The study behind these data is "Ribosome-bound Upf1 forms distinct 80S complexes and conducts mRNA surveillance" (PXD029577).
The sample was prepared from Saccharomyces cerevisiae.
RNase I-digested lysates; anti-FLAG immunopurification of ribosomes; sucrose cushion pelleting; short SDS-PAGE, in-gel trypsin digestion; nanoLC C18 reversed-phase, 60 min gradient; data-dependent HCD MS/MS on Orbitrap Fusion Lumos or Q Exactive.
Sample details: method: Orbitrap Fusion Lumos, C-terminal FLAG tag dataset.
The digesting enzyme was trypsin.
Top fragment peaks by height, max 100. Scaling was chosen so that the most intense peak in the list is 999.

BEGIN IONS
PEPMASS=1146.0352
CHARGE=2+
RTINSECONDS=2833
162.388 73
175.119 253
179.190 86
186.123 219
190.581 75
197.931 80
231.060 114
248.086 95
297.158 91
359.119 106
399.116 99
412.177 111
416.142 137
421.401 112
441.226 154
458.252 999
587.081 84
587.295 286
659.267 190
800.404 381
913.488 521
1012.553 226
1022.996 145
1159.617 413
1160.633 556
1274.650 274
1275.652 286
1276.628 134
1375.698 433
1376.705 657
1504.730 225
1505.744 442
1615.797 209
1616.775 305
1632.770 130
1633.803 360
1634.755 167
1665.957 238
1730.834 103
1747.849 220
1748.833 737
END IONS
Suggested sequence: DDQGKDQETDFVLNVEPWR
Estimated confidence: secure
Other possibilities: none close
PTMs: none
Error: +2.5 ppm
Bonds covered: 15 of 18
Organism: Saccharomyces cerevisiae
Residues whose order the peaks leave open: N14-V15, P17-W18
Peaks accounted for:
ion	m/z
y1	175.119
y3	458.252
y4	587.295
y6	800.404
y7	913.488
y8	1012.553
y9	1159.617
y10	1274.650
y11	1375.698
y12	1504.730
y14	1747.849
b2	231.060
b3	359.119
b4	416.142
b6	659.267
y3-NH3	441.226
y13-NH3	1615.797
b4-NH3	399.116
internal GK	186.123
y10 isotope	1275.652
y11 isotope	1376.705